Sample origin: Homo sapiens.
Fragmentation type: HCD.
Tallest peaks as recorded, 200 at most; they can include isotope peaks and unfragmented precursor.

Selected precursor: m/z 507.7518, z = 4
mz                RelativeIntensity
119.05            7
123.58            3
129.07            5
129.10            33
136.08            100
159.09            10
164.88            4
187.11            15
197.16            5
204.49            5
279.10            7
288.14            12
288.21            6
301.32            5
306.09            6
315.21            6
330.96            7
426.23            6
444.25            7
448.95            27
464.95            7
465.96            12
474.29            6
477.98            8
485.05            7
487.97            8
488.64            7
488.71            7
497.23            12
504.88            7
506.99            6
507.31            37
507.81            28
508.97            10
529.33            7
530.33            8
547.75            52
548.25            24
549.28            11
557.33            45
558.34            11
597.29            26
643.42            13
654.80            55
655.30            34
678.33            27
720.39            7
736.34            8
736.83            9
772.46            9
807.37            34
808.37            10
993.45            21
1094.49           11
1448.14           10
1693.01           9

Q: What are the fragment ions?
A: y1-H2O 129.10; imm Y 136.08; imm W 159.09; int VS 187.11; int YD 279.10; int TW 288.14; b3 315.21; b4-H2O 426.23; b4 444.25; y7-NH3²⁺ 488.71; y7²⁺ 497.23; a5 529.33; y8²⁺ 547.75; y8²⁺ 13C 548.25; y4 549.28; b5 557.33; b5 13C 558.34; y9²⁺ 597.29; y10²⁺ 654.80; y10²⁺ 13C 655.30; y5 678.33; b6 720.39; y11²⁺ 736.34; y6 807.37; y6 13C 808.37; y7 993.45; y8 1094.49

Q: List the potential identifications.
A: KVSELYDVTWEEMRDK, probability 99%

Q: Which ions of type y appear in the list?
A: y4, y5, y6, y7, y8, y9, y10 and y11.